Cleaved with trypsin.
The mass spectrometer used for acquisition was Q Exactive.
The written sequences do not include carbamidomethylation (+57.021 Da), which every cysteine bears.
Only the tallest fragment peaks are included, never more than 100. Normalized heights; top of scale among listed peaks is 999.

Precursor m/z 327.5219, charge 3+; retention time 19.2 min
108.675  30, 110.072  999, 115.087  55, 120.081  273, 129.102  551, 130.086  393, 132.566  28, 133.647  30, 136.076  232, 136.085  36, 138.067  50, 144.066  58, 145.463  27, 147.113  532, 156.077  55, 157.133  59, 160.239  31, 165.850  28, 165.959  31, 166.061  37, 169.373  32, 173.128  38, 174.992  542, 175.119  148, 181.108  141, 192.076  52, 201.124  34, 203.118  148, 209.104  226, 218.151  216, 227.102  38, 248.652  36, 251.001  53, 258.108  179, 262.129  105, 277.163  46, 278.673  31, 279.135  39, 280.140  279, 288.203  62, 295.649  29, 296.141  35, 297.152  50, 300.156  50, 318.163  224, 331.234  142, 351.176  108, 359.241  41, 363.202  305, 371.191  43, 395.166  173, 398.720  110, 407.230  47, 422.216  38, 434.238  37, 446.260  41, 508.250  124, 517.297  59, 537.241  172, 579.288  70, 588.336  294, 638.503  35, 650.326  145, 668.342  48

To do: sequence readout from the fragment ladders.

The 3+ precursor at m/z 327.5219 corresponds to a neutral mass of 979.544 Da.

y ladder from the C-terminus, baseline water + proton = 19.018:
y1 147.113: +128.095 = K
y2 218.151: +71.038 = A
y3 331.234: +113.083 = L/I
y4 446.260: +115.026 = D
y5 517.297: +71.037 = A
y6 588.336: +71.039 = A
From the last y ion to the intact peptide (MH+): 392.22 = a stretch of undetermined residues

Together the steps give [gap 392.22]AADLAK, with each open stretch written as its mass. Leu and Ile weigh the same, so both are written L.

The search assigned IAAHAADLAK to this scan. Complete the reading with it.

392.22 = IAAH (calculated 392.217)
Its calculated mass is 979.545 Da, and the precursor gives 979.544.

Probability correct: 0.99
Fragment assignments: 110.072 is immonium H; 129.102 is y1-18; 130.086 is y1-17; 147.113 is y1; 157.133 is a2; 181.108 is int(AH-28); 201.124 is y2-17; 209.104 is int(AH); 218.151 is y2; 258.108 is int(AAD); 280.140 is int(AAH); 300.156 is int(ADL); 331.234 is y3; 351.176 is int(AAHA); 363.202 is y7^2; 371.191 is int(AADL); 395.166 is int(HAAD); 398.720 is y8^2; 434.238 is y9^2; 446.260 is y4; 517.297 is y5; 588.336 is y6; 650.326 is b7